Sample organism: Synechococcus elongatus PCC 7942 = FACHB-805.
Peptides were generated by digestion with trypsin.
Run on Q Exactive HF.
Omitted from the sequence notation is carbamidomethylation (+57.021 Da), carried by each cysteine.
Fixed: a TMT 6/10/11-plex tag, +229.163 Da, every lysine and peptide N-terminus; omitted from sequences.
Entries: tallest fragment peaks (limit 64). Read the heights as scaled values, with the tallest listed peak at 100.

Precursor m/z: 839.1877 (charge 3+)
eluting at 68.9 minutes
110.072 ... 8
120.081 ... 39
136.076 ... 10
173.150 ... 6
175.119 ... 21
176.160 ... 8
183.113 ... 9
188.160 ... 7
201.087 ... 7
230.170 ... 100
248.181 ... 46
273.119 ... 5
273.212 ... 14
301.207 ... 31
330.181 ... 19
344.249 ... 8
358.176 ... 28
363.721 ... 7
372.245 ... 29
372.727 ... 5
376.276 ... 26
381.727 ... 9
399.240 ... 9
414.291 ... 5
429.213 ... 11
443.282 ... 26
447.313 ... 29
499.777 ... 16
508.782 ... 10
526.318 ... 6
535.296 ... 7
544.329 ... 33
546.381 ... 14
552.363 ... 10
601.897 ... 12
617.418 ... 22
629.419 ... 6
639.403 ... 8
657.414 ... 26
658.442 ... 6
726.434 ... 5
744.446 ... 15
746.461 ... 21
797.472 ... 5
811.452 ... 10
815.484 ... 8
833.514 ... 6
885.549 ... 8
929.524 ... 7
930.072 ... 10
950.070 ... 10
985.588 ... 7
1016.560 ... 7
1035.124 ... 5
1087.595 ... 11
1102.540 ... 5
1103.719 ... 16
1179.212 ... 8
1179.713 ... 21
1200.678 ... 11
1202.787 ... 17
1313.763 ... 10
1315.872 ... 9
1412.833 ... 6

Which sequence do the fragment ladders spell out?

Precursor m/z 839.1877, charge 3+, neutral mass 2514.541 Da.

The y ladder begins at 19.018 (water plus a proton) and is read from the C-terminus:
y1 376.276: +357.258 = K(+229.16)
y2 447.313: +71.037 = A
y3 546.381: +99.068 = V
y4 617.418: +71.037 = A
y5 746.461: +129.043 = E
y6 1103.719: +357.258 = K(+229.16)
y7 1202.787: +99.068 = V
y8 1315.872: +113.085 = L/I
From the last y ion to the whole peptide (MH+): 1199.68 = an unresolved gap

Stepping through the b ions from the N-terminus, beginning from a proton (1.007):
b1 301.207: +300.200 = A with the terminal +229.16
b2 372.245: +71.038 = A
b3 443.282: +71.037 = A
b4 544.329: +101.047 = T
b5 657.414: +113.085 = L/I
b6 744.446: +87.032 = S
b7 815.484: +71.038 = A
b8 929.524: +114.040 = N
b9 1016.560: +87.036 = S
b10 1087.595: +71.035 = A
b11 1200.678: +113.083 = L/I
b12 1313.763: +113.085 = L/I
b13 1412.833: +99.070 = V

Peptide matched to the spectrum: AAATISANSALIVKEAVAK, computed mass 2514.535 Da. Telling L from I takes more than these masses.

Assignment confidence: 99%
Labelled peaks:
201.087 int. EA
230.170 tag ion
273.119 int. SAN
273.212 a1
301.207 b1
344.249 a2
372.245 b2
376.276 y1
443.282 b3
447.313 y2
526.318 b4-18
544.329 b4
546.381 y3
552.363 y6^2
601.897 y7^2
617.418 y4
629.419 a5
639.403 b5-18
657.414 b5
658.442 y8^2
726.434 b6-18
744.446 b6
746.461 y5
797.472 b7-18
815.484 b7
833.514 prec-17^3
885.549 b14^2
929.524 b8
930.072 y14^2
950.070 b15^2
985.588 b16^2
1016.560 b9
1035.124 b17^2
1087.595 b10
1103.719 y6
1200.678 b11
1202.787 y7
1313.763 b12
1315.872 y8
1412.833 b13